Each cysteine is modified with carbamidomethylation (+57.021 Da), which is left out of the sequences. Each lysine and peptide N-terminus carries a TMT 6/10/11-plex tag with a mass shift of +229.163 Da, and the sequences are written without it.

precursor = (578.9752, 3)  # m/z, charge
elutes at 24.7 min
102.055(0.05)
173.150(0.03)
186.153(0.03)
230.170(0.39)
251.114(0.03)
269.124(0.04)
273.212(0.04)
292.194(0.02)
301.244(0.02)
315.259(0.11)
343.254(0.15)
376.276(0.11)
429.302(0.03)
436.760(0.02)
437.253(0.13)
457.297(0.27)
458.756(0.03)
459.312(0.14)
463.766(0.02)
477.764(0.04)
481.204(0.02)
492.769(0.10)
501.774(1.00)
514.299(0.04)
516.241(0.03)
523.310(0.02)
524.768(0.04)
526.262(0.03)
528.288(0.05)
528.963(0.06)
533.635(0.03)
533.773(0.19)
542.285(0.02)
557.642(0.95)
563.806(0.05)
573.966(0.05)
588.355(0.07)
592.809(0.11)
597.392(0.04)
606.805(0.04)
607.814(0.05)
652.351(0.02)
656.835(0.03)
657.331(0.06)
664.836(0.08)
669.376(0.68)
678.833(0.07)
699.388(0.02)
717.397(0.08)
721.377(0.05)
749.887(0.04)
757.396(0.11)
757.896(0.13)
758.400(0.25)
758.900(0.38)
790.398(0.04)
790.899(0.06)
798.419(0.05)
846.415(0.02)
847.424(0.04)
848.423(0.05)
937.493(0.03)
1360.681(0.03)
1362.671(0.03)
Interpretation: INPDEREEM(ox)K
How sure: 0.99
Could also be: nothing close
Calculated mass: 1733.9024 Da
Mass error: +0.8 ppm
Bonds covered: 8 of 9
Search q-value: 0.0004
Protein match: Glutamate--cysteine ligase regulatory subunit (Gclm, P48508)
Measured neutral mass: 1733.904 Da
Annotation:
102.055,immonium E
230.170,whole tag
315.259,a1
343.254,b1
376.276,y1
429.302,a2
457.297,b2
459.312,y2-64
477.764,b6(2+)
501.774,y6-64(2+)
523.310,y2
524.768,y6-18(2+)
533.773,y6(2+)
542.285,b7(2+)
557.642,parent-64(3+)
588.355,y3-64
606.805,b8(2+)
652.351,y3
669.376,b4
717.397,y4-64
798.419,b5
937.493,y5

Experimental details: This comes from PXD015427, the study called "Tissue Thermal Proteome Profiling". Origin (species): Rattus norvegicus. Protein digestion was performed with trypsin. Fragmentation was carried out by HCD, with Q Exactive as the instrument.